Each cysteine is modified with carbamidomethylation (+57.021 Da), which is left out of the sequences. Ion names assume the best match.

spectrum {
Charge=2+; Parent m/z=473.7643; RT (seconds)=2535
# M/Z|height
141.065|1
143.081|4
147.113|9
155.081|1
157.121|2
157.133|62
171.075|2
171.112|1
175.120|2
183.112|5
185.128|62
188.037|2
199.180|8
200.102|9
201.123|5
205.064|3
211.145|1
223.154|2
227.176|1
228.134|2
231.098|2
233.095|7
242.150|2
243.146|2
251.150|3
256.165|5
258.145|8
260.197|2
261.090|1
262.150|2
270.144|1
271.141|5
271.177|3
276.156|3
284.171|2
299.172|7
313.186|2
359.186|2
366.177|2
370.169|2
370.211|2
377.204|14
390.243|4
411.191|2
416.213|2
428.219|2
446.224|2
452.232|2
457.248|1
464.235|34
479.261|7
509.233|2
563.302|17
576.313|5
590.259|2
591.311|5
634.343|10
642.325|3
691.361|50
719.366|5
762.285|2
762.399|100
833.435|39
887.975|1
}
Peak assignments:
| m/z | ion |
|---|---|
| 762.399 | y8 |
| 157.133 | a2 |
| 185.128 | b2 |
| 691.361 | y7 |
| 833.435 | y9 |
| 464.235 | y4 |
| 563.302 | y5 |
| 377.204 | y3 |
| 634.343 | y6 |
| 200.102 | AAG internal |
| 147.113 | y1 |
| 258.145 | y2-H2O |
| 299.172 | AGAV internal |
| 271.141 | AAGA internal |
| 256.165 | b3 |
| 143.081 | AA internal |
| 276.156 | y2 |
| 446.224 | y4-H2O |
| 228.134 | GAV internal |
| 313.186 | b4 |
| 231.098 | TE internal |
| 171.112 | AV internal |
Candidate: LAAGAVSTEK, likely; or IAAGAVSTEK, long shot
I/L variants: identical fragment masses.
Observed mass: 945.514 Da

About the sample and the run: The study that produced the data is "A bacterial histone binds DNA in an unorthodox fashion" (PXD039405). Sample conditions: organism: Bdellovibrio bacteriovorus; material: cells; extract: whole cell extract; method: Q Exactive, HCD, 120 min gradient. Proteins were digested with trypsin. Which fragmentation method? HCD.